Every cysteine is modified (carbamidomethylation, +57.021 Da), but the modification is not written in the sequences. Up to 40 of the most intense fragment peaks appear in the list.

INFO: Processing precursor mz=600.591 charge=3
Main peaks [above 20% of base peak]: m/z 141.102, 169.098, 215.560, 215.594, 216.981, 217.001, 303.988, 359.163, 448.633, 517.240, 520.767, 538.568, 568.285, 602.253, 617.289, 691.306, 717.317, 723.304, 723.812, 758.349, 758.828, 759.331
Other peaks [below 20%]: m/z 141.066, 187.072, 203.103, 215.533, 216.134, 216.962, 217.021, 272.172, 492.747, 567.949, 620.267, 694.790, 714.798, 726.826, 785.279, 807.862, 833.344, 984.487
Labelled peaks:
| m/z | ion |
|---|---|
| 833.34 | y7 |
| 602.25 | y11^2 |
| 694.79 | y13^2 +GQ |
| 723.30 | y14^2 +G |
| 758.83 | y15^2 +A |
| 538.57 | y16^3 +P |
| 187.07 | b2 +AD |
| 691.31 | y14-CH4SO^2 |
| 714.80 | y14-NH3^2 |
| 726.83 | y15-CH4SO^2 |
| 723.81 | y14^2 iso1 |
| 759.33 | y15^2 iso1 |
Potential peptides:
* ADPAGGQGGQQGGHMEM[+15.9949]R: 45%
* ADPAGGQGGQQGGHM[+15.9949]EMR: 45%
From protein: Solute carrier family 38 member 10 (SLC38A10, A0A3Q1LQW5); Organism: Bos taurus; Neutral mass: 1798.751 Da

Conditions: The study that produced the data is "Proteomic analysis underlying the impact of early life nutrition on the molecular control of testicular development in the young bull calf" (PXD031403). This one is from Bos taurus. Recorded for this sample: material: testes parenchyma. The protease used was trypsin. Peptides were fragmented with HCD and the spectra were recorded on Q Exactive.